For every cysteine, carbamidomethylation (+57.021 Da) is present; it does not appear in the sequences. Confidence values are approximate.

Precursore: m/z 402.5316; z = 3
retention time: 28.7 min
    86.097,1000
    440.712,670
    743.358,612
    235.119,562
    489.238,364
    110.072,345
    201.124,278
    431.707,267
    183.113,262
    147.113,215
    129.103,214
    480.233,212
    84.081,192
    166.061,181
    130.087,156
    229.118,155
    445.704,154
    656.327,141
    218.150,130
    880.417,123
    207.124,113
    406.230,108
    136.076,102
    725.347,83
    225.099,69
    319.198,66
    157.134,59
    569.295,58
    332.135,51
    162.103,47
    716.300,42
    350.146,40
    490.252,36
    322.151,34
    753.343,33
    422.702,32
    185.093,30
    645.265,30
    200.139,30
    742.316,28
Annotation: imm. L/I = 86.097; y8 2+ = 440.712; y7 = 743.358; int PH = 235.119; y9 2+ = 489.238; imm. H = 110.072; a2 = 201.124; y8-H2O 2+ = 431.707; y1 = 147.113; y1-H2O = 129.103; y9-H2O 2+ = 480.233; imm. K-NH3 = 84.081; y1-NH3 = 130.087; b2 = 229.118; y6 = 656.327; y2 = 218.150; y8 = 880.417; int PH-CO = 207.124; y4 = 406.230; imm. Y = 136.076; y7-H2O = 725.347; int HS = 225.099; y3 = 319.198; y5 = 569.295; int DPH = 350.146; int PHS = 322.151; y2-H2O = 200.139
Rank 1: LDPHSSYSTAK (prob. 99%)
PTMs: none | Precursor error: +0.5 ppm | Intensity explained: 87% | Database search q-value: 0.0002 | Source protein: Carboxyl-protease (ctp, D8DXM1) | Residues: 66-76 | Order not fixed by the main ion series: L1-D2

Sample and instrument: The sample was prepared from Segatella baroniae B14. The sample: strain: B14; material: cells; medium: M2-B. Proteolytic enzyme: trypsin. Fragmentation was carried out by HCD, with Q Exactive HF as the instrument.